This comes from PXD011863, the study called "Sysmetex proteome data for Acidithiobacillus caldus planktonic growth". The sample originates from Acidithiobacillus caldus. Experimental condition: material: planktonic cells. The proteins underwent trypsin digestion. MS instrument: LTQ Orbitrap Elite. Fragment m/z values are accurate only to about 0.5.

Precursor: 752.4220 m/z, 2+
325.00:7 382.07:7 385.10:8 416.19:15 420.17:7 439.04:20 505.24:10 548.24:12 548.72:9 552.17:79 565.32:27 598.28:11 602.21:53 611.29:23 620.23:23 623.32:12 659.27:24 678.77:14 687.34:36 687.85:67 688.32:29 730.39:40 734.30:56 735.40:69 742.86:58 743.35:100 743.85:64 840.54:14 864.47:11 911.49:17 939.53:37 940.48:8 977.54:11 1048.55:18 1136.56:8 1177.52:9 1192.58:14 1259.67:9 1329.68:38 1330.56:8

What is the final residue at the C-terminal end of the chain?
R = arginine.

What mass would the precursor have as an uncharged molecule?
Neutral mass = 2 × (m/z − 1.00728) = 1502.829 Da.

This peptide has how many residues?
Residues: 14.

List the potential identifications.
  AVREALEAVPGVHR | very high

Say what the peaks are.
b7²⁺ 385.10, y5-NH3 548.24, y5 565.32, b6-NH3 623.32, y7 735.40, parent-H2O²⁺ 743.35, b8 840.54, y8 864.47, a9 911.49, b9 939.53, b9 iso1 940.48, y9 977.54, y10 1048.55, y11 1177.52, b12 1192.58, b13 1329.68, b13 iso1 1330.56

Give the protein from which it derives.
Heavy metal-binding protein (BAE27_07235, A0A1E7YN78), residues 19 to 32.